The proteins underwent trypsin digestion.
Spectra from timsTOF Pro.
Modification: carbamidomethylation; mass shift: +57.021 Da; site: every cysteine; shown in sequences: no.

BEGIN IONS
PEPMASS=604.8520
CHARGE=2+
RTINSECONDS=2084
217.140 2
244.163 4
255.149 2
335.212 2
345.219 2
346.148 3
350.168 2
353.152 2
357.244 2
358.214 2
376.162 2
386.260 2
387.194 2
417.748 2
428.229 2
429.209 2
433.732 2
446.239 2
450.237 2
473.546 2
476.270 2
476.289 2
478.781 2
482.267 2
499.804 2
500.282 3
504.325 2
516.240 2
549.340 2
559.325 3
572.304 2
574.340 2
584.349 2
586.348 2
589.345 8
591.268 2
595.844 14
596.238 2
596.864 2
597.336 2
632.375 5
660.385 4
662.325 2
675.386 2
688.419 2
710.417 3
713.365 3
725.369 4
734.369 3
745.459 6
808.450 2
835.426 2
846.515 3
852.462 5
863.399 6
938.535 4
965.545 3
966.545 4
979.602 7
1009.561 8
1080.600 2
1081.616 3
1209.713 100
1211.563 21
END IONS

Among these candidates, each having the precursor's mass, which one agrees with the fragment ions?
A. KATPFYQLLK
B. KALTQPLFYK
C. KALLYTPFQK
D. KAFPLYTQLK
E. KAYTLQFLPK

Answer: E

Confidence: 99%
Fragment annotation:
244.16	y2 +PK
357.24	y3 +L
504.33	y4 +F
632.38	y5 +Q
745.46	y6 +L
846.52	y7 +T
1009.56	y8 +Y
1080.60	y9 +A
852.46	b7
965.55	b8 +L
446.24	b4-H2O
559.33	b5-H2O
835.43	b7-NH3
335.21	a3
595.84	precursor-H2O^2
358.21	internal-FLP